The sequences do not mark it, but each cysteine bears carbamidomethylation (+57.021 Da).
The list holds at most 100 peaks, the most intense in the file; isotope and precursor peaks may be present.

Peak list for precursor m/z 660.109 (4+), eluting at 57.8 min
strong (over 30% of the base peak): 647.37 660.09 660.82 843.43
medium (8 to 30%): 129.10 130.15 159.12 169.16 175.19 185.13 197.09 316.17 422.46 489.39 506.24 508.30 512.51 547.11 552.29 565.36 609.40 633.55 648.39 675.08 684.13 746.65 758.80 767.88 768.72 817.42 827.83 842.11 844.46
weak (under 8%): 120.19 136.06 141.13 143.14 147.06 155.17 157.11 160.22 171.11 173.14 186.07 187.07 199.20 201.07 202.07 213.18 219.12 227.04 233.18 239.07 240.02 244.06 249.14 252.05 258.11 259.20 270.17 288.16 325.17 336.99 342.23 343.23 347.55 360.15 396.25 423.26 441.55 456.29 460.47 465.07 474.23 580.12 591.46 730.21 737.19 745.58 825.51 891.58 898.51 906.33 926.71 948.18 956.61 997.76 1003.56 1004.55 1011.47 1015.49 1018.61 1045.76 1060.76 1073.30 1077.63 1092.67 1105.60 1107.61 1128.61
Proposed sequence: VGTIHTPHGDIHTPAFIPVGTAATVK (0.99)
PTMs: none; Chemical formula: C120H189N33O34; Theoretical neutral mass: 2636.4075 Da; Share of listed intensity explained: 35%; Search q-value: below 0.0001; Precursor neutral mass: 2636.407 Da; Residues whose order the peaks leave open: V1-G2, I4-H5, P7-I11, P14-A15, I17-V19, G20-T21, A22-V25
Labelled peaks: 120.19 = immonium F, 129.10 = a2 or y1-H2O, 147.06 = y1, 157.11 = b2, 258.11 = b3, 422.46 = b8++ or y9++, 489.39 = y5, 508.30 = b5, 512.51 = b15+++, 552.29 = y11++, 609.40 = b6, 633.55 = b12++, 647.37 = y7, 648.39 = y7 isotope, 675.08 = b13-H2O++, 684.13 = b13++, 746.65 = y8 or y15-H2O++, 767.88 = b15++, 827.83 = y24+++, 843.43 = y9 or b8, 956.61 = y10, 1128.61 = b11

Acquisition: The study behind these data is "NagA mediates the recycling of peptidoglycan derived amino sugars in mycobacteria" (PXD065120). The sample is from Mycolicibacterium smegmatis. Sample details: material: whole cells; medium: Middlebrook 7H9; time: mid-exponential phase (OD600 0.8); genotype: nagA deletion mutant. Protease for the digest: trypsin. Instrument of acquisition: Orbitrap Fusion. Fragment m/z values are accurate only to about 0.5.